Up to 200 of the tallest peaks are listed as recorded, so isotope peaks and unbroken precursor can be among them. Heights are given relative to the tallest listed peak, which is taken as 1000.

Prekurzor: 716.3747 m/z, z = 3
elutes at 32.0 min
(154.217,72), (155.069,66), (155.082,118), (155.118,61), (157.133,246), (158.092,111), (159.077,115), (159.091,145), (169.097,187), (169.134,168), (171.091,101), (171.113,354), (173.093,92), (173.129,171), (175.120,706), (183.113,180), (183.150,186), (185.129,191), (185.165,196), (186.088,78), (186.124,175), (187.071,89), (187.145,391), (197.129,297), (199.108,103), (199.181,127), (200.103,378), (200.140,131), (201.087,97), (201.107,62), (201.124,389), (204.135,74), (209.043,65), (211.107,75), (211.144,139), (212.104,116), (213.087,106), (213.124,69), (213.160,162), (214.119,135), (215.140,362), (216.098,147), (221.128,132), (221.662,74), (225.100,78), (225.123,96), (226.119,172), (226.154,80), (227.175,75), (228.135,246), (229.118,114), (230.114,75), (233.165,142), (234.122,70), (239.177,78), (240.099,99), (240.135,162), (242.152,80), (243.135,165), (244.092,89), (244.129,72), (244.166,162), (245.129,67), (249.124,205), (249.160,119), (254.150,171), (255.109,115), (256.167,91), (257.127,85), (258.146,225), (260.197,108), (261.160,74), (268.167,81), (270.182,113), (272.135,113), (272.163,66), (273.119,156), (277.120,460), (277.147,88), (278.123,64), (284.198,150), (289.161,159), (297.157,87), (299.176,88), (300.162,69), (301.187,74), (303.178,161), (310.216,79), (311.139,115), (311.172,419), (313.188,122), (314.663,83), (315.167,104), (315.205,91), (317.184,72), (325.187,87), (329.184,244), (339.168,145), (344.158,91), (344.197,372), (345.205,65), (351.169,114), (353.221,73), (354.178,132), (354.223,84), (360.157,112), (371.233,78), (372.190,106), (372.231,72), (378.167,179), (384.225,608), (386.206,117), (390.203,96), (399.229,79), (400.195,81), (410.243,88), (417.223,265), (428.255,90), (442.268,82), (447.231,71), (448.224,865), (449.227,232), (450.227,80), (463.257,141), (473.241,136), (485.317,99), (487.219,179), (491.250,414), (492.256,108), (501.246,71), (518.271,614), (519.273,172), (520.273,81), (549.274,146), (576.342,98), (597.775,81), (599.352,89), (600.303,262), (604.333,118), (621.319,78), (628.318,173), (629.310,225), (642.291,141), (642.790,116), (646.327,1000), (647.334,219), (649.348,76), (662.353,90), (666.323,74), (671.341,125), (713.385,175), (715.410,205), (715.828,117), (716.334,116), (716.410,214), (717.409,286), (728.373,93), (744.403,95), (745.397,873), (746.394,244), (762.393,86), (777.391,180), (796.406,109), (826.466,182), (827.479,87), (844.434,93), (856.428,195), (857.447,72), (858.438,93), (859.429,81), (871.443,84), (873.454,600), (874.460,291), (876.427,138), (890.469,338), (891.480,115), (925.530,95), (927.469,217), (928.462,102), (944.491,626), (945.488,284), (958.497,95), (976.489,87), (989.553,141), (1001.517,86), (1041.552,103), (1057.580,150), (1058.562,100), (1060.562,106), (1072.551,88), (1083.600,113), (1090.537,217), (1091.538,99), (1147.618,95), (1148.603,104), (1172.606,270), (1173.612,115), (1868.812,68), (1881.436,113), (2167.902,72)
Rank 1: LTFEIGTNVDIAQVQTQNR, very strong
Modifications: none
Share of listed intensity explained: 42%
Bonds covered: 14 of 18
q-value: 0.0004
Protein match: Multidrug efflux system protein (NITMOv2_0025, A0A0K2G6J6)
Species: Nitrospira moscoviensis
Precursor neutral mass: 2146.102 Da
Residues whose order the peaks leave open: L1-T2, F3-E4, G6-T7, N8-V9
Interpreted peaks:
158.092,y1-NH3+
175.120,y1+
187.145,a2+
197.129,b2-H2O+
215.140,b2+
254.150,IGT-H2O internal
255.109,GTN-H2O internal
272.135,y2-NH3+
272.163,IGT internal
273.119,GTN internal
289.161,y2+
297.157,TNV-H2O internal
311.172,VQT-H2O internal
313.188,IAQ internal
314.663,y5-H2O++
315.167,TNV internal
329.184,VQT internal
344.158,TQN internal
344.197,b3-H2O+
360.157,TFE-H2O internal
372.190,GTNV internal
378.167,TFE internal
386.206,IGTN internal
390.203,FEI internal
400.195,y3-NH3+
417.223,y3+
463.257,a4+
473.241,b4-H2O+
491.250,b4+
492.256,b4+ isotope
501.246,y4-NH3+
518.271,y4+
519.273,y4+ isotope
520.273,y4+ 2nd isotope
576.342,a5+
604.333,b5+
628.318,y5-H2O+
629.310,y5-NH3+
646.327,y5+
647.334,y5+ isotope
728.373,y6-NH3+
744.403,b7-H2O+
745.397,y6+
746.394,y6+ isotope
762.393,b7+
856.428,y7-NH3+
858.438,b8-H2O+
859.429,b8-NH3+
873.454,y7+
874.460,y7+ isotope
927.469,y8-NH3+
944.491,y8+
945.488,y8+ isotope
958.497,b9-NH3+
1057.580,y9+
1072.551,b10-H2O+
1090.537,b10+
1091.538,b10+ isotope
1172.606,y10+
1173.612,y10+ isotope

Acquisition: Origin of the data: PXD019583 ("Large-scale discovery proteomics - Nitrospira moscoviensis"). Sample source (organism): Nitrospira moscoviensis. Sample conditions: strain: M-1; genome: NZ_CP011801.1; material: cells; medium: NOB mineral salts medium with nitrite; setting: membrane bioreactor, steady state; extract: membrane protein fraction (DDM solubilised). Protein cleavage by trypsin. Data acquired on Q Exactive.